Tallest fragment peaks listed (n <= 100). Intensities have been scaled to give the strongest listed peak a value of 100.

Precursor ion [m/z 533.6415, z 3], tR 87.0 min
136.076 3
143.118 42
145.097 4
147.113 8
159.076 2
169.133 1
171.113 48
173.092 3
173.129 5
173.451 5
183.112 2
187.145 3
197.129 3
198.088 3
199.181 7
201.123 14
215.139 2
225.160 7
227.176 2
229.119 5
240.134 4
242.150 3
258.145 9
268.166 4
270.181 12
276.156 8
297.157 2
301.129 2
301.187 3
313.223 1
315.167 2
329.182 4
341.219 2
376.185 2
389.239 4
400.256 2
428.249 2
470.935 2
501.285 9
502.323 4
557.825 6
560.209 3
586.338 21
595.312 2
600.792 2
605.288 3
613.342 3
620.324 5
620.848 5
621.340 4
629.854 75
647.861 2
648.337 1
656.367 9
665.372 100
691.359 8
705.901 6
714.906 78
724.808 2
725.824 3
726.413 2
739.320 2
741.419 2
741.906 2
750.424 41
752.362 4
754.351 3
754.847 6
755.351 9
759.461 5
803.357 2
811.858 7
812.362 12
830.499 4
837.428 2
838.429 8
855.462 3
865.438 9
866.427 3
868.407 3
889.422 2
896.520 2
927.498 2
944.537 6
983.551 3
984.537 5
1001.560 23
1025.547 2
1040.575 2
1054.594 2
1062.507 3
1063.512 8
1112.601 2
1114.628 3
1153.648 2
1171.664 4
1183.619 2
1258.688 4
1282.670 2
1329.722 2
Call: VAVASGLGNAKELLEK
Certainty: firm
PTMs: none
Molecular formula: C70H123N19O23
Theoretical neutral mass: 1597.9039 Da
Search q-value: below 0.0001
Neutral mass: 1597.903 Da
Fragment assignments: {"143.118": "a2", "147.113": "y1", "159.076": "internal AS", "171.113": "b2", "199.181": "internal LL-CO", "227.176": "internal LL", "242.150": "internal AVA", "258.145": "y2-H2O", "270.181": "b3", "276.156": "y2", "313.223": "a4", "315.167": "internal VASG", "329.182": "internal AKE", "341.219": "b4", "389.239": "y3", "400.256": "a5", "428.249": "b5", "501.285": "y9²⁺", "502.323": "y4", "557.825": "y10²⁺", "586.338": "y11²⁺", "620.848": "y12-H2O²⁺", "621.340": "y12-NH3²⁺", "629.854": "y12²⁺", "656.367": "y13-H2O²⁺", "665.372": "y13²⁺", "705.901": "y14-H2O²⁺", "714.906": "y14²⁺", "741.419": "y15-H2O²⁺", "741.906": "y15-NH3²⁺", "750.424": "y15²⁺", "759.461": "y6", "830.499": "y7", "944.537": "y8", "983.551": "y9-H2O", "984.537": "y9-NH3", "1001.560": "y9", "1153.648": "y11-H2O", "1171.664": "y11", "1258.688": "y12"}

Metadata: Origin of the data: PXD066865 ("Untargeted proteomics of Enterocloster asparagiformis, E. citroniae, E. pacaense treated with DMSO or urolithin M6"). The sample: material: cell lysate; treatment: vehicle (DMSO); time: 4 h. Proteins were subjected to digestion with trypsin. The mass spectrometer was Orbitrap Fusion.